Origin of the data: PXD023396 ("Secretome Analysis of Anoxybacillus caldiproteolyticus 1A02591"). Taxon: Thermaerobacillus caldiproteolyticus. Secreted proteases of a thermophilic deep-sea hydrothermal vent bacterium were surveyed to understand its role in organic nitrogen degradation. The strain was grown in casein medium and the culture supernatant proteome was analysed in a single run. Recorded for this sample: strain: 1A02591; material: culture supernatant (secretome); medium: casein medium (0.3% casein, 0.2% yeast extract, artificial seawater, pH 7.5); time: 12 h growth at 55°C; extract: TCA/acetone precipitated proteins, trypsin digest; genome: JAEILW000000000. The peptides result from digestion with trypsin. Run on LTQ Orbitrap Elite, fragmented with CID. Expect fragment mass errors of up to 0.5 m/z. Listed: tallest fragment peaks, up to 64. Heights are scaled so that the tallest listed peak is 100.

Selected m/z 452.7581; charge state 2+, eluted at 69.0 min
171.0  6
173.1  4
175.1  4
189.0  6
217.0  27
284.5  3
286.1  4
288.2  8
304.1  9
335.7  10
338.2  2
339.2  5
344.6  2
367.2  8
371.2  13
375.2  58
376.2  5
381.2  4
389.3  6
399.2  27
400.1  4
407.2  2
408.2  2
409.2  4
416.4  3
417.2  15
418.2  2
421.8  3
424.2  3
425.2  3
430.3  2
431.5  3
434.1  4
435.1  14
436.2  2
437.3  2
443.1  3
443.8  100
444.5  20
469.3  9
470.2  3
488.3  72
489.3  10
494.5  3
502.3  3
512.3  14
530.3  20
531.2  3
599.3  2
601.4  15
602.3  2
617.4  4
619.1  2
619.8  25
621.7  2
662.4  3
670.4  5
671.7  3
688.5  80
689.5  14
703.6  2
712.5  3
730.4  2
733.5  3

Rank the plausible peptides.
TDSLLSIR
Probability: 0.99

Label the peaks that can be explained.
175.1 (y(1)), 189.0 (a(2)), 217.0 (b(2)), 286.1 (b(3)-H2O), 288.2 (y(2)), 304.1 (b(3)), 335.7 (y(6)-H2O 2+), 375.2 (y(3)), 376.2 (y(3) iso1), 399.2 (b(4)-H2O), 400.1 (b(4)-H2O iso1), 417.2 (b(4)), 418.2 (b(4) iso1), 443.8 (parent-H2O 2+), 488.3 (y(4)), 489.3 (y(4) iso1), 502.3 (a(5)), 512.3 (b(5)-H2O), 530.3 (b(5)), 531.2 (b(5) iso1), 599.3 (b(6)-H2O), 601.4 (y(5)), 602.3 (y(5) iso1), 617.4 (b(6)), 670.4 (y(6)-H2O), 688.5 (y(6)), 689.5 (y(6) iso1), 730.4 (b(7))

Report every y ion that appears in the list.
y1, y2, y3, y4, y5 and y6.

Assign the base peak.
m/z 443.8 = parent-H2O 2+; the whole peptide after loss of water.

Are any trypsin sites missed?
There are none.

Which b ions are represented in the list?
b2, b3, b4, b5, b6 and b7.